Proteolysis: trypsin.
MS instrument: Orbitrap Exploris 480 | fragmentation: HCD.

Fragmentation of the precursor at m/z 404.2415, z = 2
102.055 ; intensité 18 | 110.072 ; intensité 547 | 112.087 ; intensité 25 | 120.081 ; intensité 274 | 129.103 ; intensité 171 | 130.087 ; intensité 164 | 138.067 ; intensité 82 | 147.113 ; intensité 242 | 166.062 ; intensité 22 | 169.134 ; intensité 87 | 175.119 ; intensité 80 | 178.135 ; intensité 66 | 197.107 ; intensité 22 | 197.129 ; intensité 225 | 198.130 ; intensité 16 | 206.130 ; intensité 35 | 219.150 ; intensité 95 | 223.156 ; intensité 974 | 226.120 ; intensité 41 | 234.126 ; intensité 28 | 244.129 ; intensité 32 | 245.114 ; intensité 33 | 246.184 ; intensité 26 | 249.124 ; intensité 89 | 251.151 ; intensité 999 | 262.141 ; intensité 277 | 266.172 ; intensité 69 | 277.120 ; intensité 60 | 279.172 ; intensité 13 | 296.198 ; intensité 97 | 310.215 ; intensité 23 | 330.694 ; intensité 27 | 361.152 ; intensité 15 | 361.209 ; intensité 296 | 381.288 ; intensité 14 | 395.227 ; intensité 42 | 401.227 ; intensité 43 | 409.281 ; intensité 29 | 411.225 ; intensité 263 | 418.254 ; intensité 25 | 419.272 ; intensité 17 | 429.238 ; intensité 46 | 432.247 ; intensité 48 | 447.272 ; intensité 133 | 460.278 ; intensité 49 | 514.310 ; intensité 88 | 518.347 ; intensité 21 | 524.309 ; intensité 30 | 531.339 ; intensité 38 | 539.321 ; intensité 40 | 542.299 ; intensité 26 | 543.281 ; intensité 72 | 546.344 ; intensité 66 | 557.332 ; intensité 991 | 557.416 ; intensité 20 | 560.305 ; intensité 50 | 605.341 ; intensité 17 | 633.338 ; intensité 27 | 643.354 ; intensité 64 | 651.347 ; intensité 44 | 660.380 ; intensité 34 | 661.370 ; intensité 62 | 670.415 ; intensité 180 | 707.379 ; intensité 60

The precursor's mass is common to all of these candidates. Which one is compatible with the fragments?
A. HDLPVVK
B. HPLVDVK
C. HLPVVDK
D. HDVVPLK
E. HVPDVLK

The answer is C. Matching b and y ions: 4 for A, 7 for B, 11 for C, 4 for D and 3 for E.

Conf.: 0.99
Peak labels: 147.113 [y1] | 262.141 [y2] | 361.209 [y3] | 460.278 [y4] | 557.332 [y5] | 279.172 [y5²⁺] | 670.415 [y6] | 251.151 [b2] | 447.272 [b4] | 546.344 [b5] | 661.370 [b6] | 129.103 [y1-H2O] | 130.087 [y1-NH3] | 244.129 [y2-H2O] | 245.114 [y2-NH3] | 539.321 [y5-H2O] | 643.354 [b6-H2O] | 223.156 [a2] | 518.347 [a5] | 169.134 [internal-PV-CO] | 197.129 [internal-PV] | 296.198 [internal-PVV] | 310.215 [internal-LPV] | 409.281 [internal-LPVV] | 411.225 [internal-PVVD] | 110.072 [immonium H]